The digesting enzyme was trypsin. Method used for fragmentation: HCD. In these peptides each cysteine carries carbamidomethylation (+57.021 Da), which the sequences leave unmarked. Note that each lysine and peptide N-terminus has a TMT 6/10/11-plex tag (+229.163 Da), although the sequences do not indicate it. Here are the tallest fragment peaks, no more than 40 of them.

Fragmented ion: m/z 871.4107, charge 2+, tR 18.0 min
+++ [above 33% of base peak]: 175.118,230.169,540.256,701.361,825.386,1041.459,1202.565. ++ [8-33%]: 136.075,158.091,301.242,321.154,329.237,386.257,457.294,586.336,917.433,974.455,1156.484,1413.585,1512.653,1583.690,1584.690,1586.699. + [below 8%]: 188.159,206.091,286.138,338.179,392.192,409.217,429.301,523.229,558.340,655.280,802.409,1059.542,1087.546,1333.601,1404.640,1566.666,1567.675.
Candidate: VGAEDTDGIDMAYR
Conf.: very high, 99%
Mods: only the fixed ones; Formula: C70[13C]4H117N18[15N]O27S; Calculated mass: 1740.8192 Da; Error: -7.1 ppm; Cleavages seen: 13 of 13; Precursor neutral mass: 1740.807 Da; Stretches of unproven order: none
Peak identities: 136.075 immonium Y, 158.091 y1-NH3, 175.118 y1, 230.169 intact tag, 286.138 DGI internal, 301.242 a1, 321.154 y2-NH3, 329.237 b1, 338.179 y2, 386.257 b2, 392.192 y3-NH3, 409.217 y3, 429.301 a3, 457.294 b3, 523.229 y4-NH3, 540.256 y4, 558.340 a4, 586.336 b4, 655.280 y5, 701.361 b5, 802.409 b6, 825.386 y7, 917.433 b7, 974.455 b8, 1041.459 y9, 1059.542 a9, 1087.546 b9, 1156.484 y10, 1202.565 b10, 1333.601 b11, 1404.640 b12, 1413.585 y13